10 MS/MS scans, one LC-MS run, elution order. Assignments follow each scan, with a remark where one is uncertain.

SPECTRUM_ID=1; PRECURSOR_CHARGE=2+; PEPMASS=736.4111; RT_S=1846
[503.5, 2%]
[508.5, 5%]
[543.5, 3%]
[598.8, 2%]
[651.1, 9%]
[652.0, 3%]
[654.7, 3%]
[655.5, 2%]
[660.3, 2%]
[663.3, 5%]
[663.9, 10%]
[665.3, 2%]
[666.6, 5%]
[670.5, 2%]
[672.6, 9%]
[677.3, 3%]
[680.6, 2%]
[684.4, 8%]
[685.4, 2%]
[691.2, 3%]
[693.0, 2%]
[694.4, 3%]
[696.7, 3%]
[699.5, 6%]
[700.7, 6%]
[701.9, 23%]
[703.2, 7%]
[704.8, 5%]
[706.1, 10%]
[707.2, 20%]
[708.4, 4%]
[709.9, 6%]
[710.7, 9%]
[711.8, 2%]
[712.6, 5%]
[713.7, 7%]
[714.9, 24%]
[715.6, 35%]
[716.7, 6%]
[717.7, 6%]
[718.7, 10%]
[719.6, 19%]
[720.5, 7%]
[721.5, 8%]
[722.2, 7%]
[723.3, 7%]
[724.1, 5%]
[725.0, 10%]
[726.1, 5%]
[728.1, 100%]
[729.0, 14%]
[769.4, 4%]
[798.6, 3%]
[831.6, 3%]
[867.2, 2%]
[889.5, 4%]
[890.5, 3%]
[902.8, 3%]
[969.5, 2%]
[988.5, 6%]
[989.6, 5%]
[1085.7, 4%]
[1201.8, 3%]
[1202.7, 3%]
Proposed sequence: K(+43.01)VNVVEQEKIDK
Est. probability: 25%
Also possible: (+43.01)-KVNVVEQEKIDK (prob. 5%)
Localization is not certain.
Fragment assignments (top candidate): 503.5 y4, 651.1 y11++, 684.4 a6, 694.4 b6-H2O, 889.5 y7, 969.5 b8, 988.5 y8, 1201.8 y10

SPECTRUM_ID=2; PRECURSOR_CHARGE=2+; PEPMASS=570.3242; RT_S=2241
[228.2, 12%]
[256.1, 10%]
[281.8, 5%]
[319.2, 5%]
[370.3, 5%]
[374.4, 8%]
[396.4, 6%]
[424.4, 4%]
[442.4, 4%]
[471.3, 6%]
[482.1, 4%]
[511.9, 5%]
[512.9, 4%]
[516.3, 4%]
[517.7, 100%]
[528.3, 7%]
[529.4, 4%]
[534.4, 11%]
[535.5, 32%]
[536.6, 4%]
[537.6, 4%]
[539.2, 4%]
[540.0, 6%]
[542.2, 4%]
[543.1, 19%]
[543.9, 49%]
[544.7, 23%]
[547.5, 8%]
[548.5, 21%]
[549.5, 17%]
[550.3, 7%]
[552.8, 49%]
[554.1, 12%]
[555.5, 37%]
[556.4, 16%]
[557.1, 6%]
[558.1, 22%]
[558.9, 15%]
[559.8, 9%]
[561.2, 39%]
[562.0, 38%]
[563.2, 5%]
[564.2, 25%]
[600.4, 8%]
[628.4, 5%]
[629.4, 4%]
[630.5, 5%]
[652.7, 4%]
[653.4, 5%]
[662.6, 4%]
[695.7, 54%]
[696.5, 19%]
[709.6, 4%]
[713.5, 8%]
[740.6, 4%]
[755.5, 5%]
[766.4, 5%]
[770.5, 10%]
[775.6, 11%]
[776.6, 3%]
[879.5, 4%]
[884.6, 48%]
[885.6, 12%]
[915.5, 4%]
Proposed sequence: (+57.02)-VVNGPEILNK
Est. probability: 35%
Also possible: none close
Fragment assignments: 228.2 a2, 256.1 b2, 370.3 b3, 374.4 y3, 561.2 prec-H2O++, 653.4 b6, 713.5 y6, 766.4 b7, 770.5 y7, 879.5 b8, 884.6 y8, 885.6 y8 isotope

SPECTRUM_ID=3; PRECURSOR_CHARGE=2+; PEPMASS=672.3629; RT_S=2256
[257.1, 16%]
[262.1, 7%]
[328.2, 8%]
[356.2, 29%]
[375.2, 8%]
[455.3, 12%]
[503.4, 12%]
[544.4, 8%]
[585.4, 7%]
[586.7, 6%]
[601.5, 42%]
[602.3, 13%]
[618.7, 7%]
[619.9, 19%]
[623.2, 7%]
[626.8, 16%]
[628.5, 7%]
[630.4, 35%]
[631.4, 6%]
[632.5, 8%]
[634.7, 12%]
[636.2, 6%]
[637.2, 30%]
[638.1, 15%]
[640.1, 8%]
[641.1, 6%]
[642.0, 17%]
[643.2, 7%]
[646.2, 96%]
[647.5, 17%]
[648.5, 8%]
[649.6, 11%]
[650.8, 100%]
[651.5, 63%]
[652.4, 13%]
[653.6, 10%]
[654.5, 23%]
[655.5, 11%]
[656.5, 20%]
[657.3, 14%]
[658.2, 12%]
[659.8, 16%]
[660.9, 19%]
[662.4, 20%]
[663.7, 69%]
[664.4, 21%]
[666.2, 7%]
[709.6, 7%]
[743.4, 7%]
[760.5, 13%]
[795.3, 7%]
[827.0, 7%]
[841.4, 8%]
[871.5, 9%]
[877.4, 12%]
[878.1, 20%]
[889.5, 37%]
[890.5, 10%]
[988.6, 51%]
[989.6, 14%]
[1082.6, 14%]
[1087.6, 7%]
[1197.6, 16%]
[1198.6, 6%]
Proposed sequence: (+43.01)-VNVVEQEKIDK
Est. probability: 75%
Also possible: none close
Fragment assignments: 257.1 b2, 262.1 y2, 328.2 a3, 356.2 b3, 375.2 y3, 455.3 b4, 503.4 y4, 544.4 y9++, 601.5 y10++, 632.5 y5, 663.7 prec-H2O++, 743.4 y6-NH3, 760.5 y6, 841.4 b7, 871.5 y7-H2O, 889.5 y7, 890.5 y7 isotope, 988.6 y8, 989.6 y8 isotope, 1082.6 b9, 1087.6 y9, 1197.6 b10, 1198.6 b10 isotope

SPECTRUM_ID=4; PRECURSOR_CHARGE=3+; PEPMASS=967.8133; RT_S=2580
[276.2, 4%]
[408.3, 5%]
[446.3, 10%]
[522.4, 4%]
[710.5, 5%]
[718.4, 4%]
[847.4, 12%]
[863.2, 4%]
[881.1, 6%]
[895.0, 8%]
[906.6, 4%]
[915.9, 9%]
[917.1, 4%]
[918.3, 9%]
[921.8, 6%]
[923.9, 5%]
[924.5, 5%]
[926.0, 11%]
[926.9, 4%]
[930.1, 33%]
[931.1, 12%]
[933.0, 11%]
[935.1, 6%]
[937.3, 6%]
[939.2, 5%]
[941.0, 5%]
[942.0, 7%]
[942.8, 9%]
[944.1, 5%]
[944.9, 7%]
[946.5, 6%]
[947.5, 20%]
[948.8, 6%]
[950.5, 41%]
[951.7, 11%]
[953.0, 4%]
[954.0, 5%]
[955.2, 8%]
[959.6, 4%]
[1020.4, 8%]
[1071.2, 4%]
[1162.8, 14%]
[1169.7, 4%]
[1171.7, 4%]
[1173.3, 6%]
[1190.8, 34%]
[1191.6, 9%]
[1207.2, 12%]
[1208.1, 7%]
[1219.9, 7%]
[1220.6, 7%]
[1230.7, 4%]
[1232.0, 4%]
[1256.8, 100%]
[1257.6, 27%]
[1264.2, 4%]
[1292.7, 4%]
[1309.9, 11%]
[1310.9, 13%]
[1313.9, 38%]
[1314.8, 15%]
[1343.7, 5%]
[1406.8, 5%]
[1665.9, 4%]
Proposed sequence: no confident match

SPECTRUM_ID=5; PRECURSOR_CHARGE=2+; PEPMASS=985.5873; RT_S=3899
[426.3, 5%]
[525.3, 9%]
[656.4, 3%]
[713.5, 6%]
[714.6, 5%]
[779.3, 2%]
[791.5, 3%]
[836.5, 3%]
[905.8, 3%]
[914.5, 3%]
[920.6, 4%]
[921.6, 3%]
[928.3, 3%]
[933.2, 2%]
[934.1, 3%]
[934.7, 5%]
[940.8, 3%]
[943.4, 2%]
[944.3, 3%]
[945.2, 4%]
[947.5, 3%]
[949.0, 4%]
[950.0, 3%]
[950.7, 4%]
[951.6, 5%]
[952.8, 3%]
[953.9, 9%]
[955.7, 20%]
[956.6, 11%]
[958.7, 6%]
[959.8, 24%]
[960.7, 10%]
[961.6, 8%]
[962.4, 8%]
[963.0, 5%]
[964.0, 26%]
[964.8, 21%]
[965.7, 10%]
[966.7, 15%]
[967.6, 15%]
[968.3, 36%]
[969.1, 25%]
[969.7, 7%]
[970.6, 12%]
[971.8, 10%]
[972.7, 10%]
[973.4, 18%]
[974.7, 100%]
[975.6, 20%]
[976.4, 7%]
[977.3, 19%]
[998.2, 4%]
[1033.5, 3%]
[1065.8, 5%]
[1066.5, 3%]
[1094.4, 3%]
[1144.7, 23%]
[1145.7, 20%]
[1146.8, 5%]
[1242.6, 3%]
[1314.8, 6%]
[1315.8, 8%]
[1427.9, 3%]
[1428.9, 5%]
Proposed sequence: (+43.01)-SLVTVLGIPQKPIITGYK
Est. probability: 40%
Also possible: none close
Fragment assignments: 426.3 b4-H2O, 525.3 b5-H2O, 656.4 b6, 713.5 b7, 791.5 y7, 920.6 y17++, 1033.5 b10-H2O, 1144.7 y10, 1145.7 y10 isotope, 1314.8 y12, 1427.9 y13

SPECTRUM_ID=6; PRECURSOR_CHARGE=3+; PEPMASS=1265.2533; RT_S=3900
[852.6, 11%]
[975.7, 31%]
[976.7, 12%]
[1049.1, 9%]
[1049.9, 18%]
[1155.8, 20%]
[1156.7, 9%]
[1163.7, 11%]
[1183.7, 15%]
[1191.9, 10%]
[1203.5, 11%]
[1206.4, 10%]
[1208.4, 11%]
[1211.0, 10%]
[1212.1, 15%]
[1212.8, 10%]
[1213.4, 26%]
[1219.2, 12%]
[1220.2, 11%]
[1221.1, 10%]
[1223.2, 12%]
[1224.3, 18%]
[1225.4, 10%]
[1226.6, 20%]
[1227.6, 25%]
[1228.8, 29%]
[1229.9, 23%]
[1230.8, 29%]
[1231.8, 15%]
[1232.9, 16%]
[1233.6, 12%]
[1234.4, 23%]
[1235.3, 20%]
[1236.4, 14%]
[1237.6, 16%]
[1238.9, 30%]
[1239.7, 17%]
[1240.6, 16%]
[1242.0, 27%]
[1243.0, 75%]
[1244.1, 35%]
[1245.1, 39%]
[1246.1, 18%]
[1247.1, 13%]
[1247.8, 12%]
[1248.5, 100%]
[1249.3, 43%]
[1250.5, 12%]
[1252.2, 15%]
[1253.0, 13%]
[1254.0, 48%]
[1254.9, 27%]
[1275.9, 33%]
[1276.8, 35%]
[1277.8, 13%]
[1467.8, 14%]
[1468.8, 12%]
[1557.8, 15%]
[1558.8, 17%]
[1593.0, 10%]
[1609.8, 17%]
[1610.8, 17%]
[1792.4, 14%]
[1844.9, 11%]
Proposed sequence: IPPN(+0.98)FEVSHDFAINFDPENPEC(+57.02)EEISGVIASYR
Est. probability: 40%
Also possible: IPPNFEVSHDFAIN(+0.98)FDPENPEC(+57.02)EEISGVIASYR (prob. 15%)
Localization is not certain.
Fragment assignments (top candidate): 852.6 y8, 975.7 y17++, 1163.7 y20++, 1206.4 b21++, 1609.8 y14, 1610.8 y14 isotope, 1792.4 y31++, 1844.9 b16

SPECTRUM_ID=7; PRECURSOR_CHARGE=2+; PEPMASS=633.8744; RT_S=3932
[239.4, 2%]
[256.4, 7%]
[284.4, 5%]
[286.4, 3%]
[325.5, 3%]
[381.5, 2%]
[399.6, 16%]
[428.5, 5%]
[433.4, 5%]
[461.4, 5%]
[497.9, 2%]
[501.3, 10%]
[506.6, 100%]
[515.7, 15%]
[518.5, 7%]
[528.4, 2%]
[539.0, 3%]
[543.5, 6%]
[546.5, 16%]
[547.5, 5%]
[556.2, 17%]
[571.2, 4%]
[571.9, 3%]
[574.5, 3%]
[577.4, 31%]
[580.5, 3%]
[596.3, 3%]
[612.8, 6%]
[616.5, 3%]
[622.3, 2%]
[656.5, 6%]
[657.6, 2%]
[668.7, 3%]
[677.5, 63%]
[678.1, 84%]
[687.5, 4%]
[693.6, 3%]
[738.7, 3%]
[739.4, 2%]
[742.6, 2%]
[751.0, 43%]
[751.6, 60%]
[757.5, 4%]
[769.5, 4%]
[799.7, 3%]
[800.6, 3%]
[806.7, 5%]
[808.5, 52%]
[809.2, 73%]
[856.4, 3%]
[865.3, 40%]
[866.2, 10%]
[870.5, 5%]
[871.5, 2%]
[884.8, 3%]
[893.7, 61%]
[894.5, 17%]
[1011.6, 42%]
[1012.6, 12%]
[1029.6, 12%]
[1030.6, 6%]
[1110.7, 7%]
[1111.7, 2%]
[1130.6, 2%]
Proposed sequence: (+43.01)-IVPNILLEQGK
Est. probability: 80%
Also possible: none close
Fragment assignments: 256.4 b2, 461.4 y4, 506.6 y9++, 556.2 y10++, 580.5 b5, 687.5 y6, 693.6 b6, 806.7 b7, 1011.6 y9, 1012.6 y9 isotope, 1110.7 y10, 1111.7 y10 isotope

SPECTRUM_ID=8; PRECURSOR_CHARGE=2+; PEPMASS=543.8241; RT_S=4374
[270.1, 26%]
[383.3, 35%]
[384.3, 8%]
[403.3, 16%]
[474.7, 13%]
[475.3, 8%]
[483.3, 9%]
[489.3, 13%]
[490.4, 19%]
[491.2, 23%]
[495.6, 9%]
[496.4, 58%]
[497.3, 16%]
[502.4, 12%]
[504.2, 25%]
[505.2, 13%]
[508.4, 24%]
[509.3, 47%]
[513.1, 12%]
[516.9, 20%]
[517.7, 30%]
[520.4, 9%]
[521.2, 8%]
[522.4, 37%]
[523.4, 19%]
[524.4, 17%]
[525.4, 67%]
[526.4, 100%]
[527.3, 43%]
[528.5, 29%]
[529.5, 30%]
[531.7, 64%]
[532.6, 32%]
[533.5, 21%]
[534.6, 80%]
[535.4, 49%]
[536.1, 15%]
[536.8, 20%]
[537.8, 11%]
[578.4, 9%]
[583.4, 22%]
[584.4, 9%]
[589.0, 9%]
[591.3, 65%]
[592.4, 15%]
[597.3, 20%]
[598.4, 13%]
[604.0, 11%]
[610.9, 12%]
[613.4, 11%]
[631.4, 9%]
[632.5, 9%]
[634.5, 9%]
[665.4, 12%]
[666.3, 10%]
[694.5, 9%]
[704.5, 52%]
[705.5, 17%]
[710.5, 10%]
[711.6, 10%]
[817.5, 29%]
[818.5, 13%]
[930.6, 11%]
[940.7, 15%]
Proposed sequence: (+43.01)-ILLISEDLK
Est. probability: 90%
Also possible: none close
PTMs: carbamylation on the N-terminus
Bonds covered: 5 of 8
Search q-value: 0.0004
Taxon: Mus musculus
Fragment assignments: 270.1 b2, 383.3 b3, 384.3 b3 isotope, 496.4 b4, 497.3 b4 isotope, 504.2 y4, 534.6 prec-H2O++, 583.4 b5, 584.4 b5 isotope, 591.3 y5, 592.4 y5 isotope, 694.5 b6-H2O, 704.5 y6, 705.5 y6 isotope, 817.5 y7, 818.5 y7 isotope, 930.6 y8

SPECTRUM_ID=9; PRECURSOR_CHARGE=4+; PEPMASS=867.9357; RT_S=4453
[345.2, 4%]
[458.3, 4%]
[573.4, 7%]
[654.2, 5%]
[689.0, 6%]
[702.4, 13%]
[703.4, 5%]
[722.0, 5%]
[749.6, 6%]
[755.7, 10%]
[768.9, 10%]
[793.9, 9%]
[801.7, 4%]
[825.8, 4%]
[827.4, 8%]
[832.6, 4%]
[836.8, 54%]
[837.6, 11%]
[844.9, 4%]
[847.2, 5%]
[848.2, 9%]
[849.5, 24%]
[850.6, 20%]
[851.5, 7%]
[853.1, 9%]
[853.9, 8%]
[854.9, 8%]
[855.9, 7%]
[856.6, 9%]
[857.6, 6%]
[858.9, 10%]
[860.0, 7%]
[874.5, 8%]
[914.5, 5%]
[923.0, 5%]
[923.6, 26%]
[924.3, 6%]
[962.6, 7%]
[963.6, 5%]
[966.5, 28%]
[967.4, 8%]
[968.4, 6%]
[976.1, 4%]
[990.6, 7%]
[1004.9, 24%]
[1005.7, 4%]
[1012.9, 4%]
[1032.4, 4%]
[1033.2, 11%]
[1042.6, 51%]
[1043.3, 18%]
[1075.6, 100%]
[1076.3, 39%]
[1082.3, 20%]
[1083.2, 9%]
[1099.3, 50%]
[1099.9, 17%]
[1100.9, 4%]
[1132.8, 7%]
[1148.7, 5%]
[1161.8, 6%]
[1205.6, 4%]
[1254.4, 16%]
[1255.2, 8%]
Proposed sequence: (+57.02)-LHDSISEEGHHYLIFDLVTGGELFEDIVAR
Est. probability: 35%
Also possible: LH(+57.02)DSISEEGHHYLIFDLVTGGELFEDIVAR (prob. 10%); LHDSISEEGHH(+57.02)YLIFDLVTGGELFEDIVAR (prob. 10%); LHDSISEEGH(+57.02)HYLIFDLVTGGELFEDIVAR (prob. 10%)
Localization is not certain.
Fragment assignments (top candidate): 345.2 y3, 458.3 y4, 573.4 y5, 702.4 y6, 755.7 b19+++, 836.8 b22+++, 844.9 b14++, 849.5 y7, 962.6 y8, 963.6 y8 isotope, 966.5 b25+++, 976.1 b16++, 1004.9 b26+++, 1032.4 b17++, 1042.6 b27+++, 1075.6 b28+++, 1082.3 b18++, 1099.3 b29+++, 1132.8 b19++, 1148.7 y10, 1205.6 y11, 1254.4 b22++

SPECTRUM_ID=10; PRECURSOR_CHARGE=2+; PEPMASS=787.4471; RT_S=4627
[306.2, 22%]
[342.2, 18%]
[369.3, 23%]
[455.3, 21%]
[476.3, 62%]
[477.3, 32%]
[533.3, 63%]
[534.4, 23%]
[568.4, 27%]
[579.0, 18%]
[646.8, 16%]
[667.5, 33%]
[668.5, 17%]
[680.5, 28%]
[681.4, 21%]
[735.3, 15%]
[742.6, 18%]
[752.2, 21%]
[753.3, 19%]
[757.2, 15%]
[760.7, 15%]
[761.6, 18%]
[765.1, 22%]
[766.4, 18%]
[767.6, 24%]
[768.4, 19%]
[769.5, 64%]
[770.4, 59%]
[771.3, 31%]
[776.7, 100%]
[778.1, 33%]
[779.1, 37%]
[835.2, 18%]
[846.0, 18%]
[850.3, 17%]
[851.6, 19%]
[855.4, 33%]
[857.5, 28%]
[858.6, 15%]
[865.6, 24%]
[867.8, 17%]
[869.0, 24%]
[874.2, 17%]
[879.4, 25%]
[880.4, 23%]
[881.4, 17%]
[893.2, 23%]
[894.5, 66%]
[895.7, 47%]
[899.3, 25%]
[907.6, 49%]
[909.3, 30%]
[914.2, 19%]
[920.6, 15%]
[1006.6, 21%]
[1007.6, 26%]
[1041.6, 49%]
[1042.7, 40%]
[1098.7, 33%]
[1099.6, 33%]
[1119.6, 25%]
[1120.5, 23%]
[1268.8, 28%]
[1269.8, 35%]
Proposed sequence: (+43.01)-VQAILVNIFGGIMR
Est. probability: 90%
Also possible: none close
PTMs: carbamylation on the N-terminus
Bonds covered: 8 of 13
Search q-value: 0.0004
Taxon: Mus musculus
Fragment assignments: 306.2 y2, 342.2 b3, 455.3 b4, 476.3 y4, 533.3 y5, 534.4 y5 isotope, 568.4 b5, 667.5 b6, 668.5 b6 isotope, 680.5 y6, 894.5 b8, 895.7 b8 isotope, 907.6 y8, 1006.6 y9, 1041.6 b9, 1042.7 b9 isotope, 1098.7 b10, 1119.6 y10, 1268.8 b12

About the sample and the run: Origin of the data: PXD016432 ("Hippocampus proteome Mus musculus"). The sample derives from Mus musculus. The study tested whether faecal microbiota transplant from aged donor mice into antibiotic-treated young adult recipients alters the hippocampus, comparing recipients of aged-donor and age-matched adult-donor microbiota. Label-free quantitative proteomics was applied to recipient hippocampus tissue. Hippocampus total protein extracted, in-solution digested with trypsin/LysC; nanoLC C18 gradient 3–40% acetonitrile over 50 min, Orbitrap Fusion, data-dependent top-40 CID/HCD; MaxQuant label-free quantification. The proteins underwent trypsin digestion. MS instrument: Orbitrap Fusion ETD | fragmentation: CID. MS2 resolution: low (0.5 m/z tolerance).